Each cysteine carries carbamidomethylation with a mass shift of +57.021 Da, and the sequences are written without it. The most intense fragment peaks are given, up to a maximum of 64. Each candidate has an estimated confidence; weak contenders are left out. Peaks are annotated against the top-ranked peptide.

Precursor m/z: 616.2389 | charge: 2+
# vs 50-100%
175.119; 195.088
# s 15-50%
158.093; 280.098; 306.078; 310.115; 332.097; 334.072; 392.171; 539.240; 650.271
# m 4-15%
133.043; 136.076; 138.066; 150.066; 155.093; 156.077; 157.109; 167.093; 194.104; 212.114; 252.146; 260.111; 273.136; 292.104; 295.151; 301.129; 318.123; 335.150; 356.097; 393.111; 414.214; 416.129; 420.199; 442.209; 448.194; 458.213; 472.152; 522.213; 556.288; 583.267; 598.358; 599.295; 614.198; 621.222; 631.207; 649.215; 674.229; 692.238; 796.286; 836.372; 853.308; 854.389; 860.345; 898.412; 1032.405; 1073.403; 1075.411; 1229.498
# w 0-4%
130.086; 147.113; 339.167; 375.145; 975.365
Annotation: 133.043 [Imm-C(cam)], 157.109 [y(1)-H2O], 158.093 [y(1)-NH3], 167.093 [a(2)], 175.119 [y(1)], 195.088 [b(2)], 306.078 [a(3)], 318.123 [y(2)-NH3], 334.072 [b(3)], 335.150 [y(2)], 583.267 [y(4)], 621.222 [a(6)], 631.207 [b(6)-H2O], 649.215 [b(6)], 796.286 [b(7)], 898.412 [y(7)]
Peptide: HGDSVEFTCR, carrying an aluminium ion in place of three protons (+23.958 Da) at an undetermined site (good, 90%)
Species: Equus caballus

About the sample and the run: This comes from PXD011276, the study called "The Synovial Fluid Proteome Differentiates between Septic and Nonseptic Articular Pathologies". The sample originates from Equus caballus. Sample conditions: material: synovial fluid; health: healthy; collection: post mortem, abattoir; extract: ProteoMiner low-abundance protein enrichment, on-bead tryptic digest. Digestion enzyme: trypsin. Analysis was carried out on Q Exactive.